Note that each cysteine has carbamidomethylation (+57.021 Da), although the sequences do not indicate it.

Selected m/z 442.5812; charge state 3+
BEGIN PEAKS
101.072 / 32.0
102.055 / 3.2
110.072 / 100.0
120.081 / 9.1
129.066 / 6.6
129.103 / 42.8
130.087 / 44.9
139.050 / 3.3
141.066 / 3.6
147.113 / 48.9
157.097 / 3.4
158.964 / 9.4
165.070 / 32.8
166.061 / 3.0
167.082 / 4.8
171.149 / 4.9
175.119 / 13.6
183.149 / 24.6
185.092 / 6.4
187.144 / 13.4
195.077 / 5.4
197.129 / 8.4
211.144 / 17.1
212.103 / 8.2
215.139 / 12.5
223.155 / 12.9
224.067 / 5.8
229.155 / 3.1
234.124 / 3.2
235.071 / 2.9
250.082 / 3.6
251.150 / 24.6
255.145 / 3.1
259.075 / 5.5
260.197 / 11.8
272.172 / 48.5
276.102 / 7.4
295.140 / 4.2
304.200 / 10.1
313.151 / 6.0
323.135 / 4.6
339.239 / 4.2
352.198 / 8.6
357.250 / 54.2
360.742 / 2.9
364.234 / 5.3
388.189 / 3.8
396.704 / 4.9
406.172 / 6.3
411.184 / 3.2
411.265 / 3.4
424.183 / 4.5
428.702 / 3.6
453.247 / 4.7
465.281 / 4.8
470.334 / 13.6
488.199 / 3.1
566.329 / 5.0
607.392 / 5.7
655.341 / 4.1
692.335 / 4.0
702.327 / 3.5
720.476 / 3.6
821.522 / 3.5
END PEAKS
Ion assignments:
m/z 101.072: immonium Q
m/z 110.072: immonium H
m/z 129.066: internal GA
m/z 129.103: y1-18
m/z 130.087: y1-17
m/z 147.113: y1
m/z 183.149: internal LP-28
m/z 187.144: internal TI-28
m/z 197.129: internal TI-18
m/z 211.144: internal LP
m/z 212.103: b2-64
m/z 215.139: internal TI
m/z 223.155: internal IH-28
m/z 251.150: internal IH
m/z 259.075: b2-17
m/z 260.197: y2
m/z 276.102: b2
m/z 304.200: y5^2
m/z 339.239: y3-18
m/z 352.198: internal TIH
m/z 357.250: y3
m/z 360.742: y6^2
m/z 364.234: internal IHL
m/z 411.265: y7^2
m/z 428.702: b8^2
m/z 453.247: internal TTIH
m/z 465.281: internal TIHL
m/z 470.334: y4
m/z 607.392: y5
m/z 655.341: b7-64
m/z 720.476: y6
m/z 821.522: y7
Proposed peptide: M(ox)QGATTIHLPLK
Posterior probability: 99%
Mods: oxidation on M1 | Calculated mass: 1324.7173 Da | Mass error: +3.4 ppm | Backbone bonds with an ion: 8 of 11 | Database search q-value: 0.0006 | Precursor neutral mass: 1324.722 Da | Stretches of unproven order: M1-Q2, G3-T5

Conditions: The proteins were cleaved with trypsin. Spectrometer: Q Exactive.